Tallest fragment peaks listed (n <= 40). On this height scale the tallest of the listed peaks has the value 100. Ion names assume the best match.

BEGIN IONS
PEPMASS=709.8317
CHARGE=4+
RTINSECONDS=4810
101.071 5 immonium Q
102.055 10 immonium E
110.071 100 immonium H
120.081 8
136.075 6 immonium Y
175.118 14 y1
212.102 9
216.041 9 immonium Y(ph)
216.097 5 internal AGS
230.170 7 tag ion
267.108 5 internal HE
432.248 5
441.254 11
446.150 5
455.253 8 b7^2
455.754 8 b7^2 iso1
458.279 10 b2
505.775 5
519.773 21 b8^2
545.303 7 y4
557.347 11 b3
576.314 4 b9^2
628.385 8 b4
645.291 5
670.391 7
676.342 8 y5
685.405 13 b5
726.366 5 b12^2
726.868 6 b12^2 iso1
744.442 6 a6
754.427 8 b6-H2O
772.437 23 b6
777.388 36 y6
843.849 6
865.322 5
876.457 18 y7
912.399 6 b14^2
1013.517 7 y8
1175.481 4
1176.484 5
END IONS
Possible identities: {"[+229.1629]-EVVAGSHELGQDY[+79.9663]EHVTMLQER": "99%"}
Share of listed intensity explained: 83%
Bonds covered: 15 of 21
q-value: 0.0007
Protein: Spectrin beta chain, non-erythrocytic 1 (Sptbn1, Q62261)

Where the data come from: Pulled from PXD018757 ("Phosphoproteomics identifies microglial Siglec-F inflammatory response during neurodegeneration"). The analysed material came from Mus musculus. Conditions of this sample: method: TMT labelled, phosphopeptide enrichment, LC-MS/MS; extract: phosphotyrosine enrichment. Protein cleavage by trypsin. Peptides were fragmented with HCD.